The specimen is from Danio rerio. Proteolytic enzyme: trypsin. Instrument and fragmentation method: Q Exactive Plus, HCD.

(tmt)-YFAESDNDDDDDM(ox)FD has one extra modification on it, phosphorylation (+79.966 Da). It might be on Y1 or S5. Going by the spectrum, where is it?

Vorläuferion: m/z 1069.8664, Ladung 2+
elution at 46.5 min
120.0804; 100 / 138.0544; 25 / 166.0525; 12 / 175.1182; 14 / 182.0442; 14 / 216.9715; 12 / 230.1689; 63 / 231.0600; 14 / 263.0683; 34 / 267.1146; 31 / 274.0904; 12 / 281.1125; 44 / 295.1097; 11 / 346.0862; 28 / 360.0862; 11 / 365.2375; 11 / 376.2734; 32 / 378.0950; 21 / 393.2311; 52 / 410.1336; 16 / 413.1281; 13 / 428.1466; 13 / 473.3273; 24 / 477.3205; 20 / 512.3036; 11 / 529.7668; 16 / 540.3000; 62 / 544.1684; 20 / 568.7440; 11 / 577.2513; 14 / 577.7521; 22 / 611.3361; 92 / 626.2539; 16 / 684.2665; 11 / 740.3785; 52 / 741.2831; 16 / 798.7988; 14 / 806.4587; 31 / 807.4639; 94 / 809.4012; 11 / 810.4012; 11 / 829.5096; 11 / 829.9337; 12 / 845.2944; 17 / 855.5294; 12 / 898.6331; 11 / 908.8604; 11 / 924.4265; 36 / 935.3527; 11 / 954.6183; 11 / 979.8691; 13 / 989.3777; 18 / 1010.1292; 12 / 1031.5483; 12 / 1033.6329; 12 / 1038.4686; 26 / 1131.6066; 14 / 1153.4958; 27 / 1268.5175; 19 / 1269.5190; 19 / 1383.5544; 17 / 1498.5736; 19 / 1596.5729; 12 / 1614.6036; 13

Localized to S5: (tmt)-YFAES(ph)DNDDDDDM(ox)FD. b2 at 540.3000, b3 at 611.3361 and b4 at 740.3785 can be matched with the modification on S5, but not with it on Y1.

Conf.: firm
Peak labels:
  120.0804 imm(F)
  230.1689 intact tag
  231.0600 internal DD
  263.0683 internal DM(ox)
  267.1146 internal M(ox)F-CO
  281.1125 y2
  295.1097 internal M(ox)F
  346.0862 internal DDD
  365.2375 a1
  378.0950 internal DDM(ox)
  393.2311 b1
  410.1336 y3-H2O
  428.1466 y3
  512.3036 a2
  540.3000 b2
  611.3361 b3
  740.3785 b4
  809.4012 b5-H3PO4
  810.4012 b5-H3PO4 isotope
  924.4265 b6-H3PO4
  1038.4686 b7-H3PO4
  1153.4958 b8-H3PO4
  1268.5175 b9-H3PO4
  1269.5190 b9-H3PO4 isotope
  1383.5544 b10-H3PO4
  1498.5736 b11-H3PO4